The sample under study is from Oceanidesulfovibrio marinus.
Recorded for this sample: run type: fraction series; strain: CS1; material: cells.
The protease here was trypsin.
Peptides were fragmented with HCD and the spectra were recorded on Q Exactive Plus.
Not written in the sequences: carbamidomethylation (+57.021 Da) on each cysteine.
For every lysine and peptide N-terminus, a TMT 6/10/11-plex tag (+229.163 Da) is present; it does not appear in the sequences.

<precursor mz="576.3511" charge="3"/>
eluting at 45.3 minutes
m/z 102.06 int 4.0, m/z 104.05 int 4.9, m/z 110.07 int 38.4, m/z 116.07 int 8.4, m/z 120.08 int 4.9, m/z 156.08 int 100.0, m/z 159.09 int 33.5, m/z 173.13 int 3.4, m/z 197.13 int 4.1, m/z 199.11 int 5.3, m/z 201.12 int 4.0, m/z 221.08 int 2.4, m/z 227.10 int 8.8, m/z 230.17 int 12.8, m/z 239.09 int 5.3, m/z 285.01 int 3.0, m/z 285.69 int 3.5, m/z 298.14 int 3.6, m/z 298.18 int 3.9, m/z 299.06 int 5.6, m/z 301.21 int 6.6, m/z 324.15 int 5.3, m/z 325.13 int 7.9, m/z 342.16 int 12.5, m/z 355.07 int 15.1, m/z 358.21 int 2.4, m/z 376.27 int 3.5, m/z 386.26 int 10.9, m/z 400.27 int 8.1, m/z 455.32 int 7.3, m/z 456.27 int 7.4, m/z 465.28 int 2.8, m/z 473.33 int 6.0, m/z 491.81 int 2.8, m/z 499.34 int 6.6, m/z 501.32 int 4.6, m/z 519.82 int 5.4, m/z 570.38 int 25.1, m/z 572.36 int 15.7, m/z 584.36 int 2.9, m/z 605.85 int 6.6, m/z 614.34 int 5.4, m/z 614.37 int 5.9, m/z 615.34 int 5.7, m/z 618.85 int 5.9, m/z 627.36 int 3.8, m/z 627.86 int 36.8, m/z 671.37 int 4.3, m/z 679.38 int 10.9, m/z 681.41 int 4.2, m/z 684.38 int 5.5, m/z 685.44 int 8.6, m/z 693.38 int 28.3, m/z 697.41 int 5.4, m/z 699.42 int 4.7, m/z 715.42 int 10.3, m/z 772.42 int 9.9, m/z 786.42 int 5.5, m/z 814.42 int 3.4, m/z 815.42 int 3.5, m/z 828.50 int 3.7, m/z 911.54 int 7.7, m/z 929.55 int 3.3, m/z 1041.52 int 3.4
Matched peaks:
- 116.07: y1
- 473.33: y2
- 570.38: y3
- 285.69: y3(2+)
- 699.42: y4
- 614.37: b4
- 715.42: b5
- 828.50: b6
- 929.55: b7
- 455.32: y2-H2O
- 681.41: y4-H2O
- 697.41: b5-H2O
- 911.54: b7-H2O
- 102.06: imm. E
- 230.17: tag ion
Sequence: VDGLTLTVEPKP - 0.90
Modified residues: only the fixed ones; Formula: C73[13C]8H137N15[15N]2O23; Calculated monoisotopic mass: 1726.0282 Da; Backbone bonds with an ion: 8 of 11; Measured neutral mass: 1726.031 Da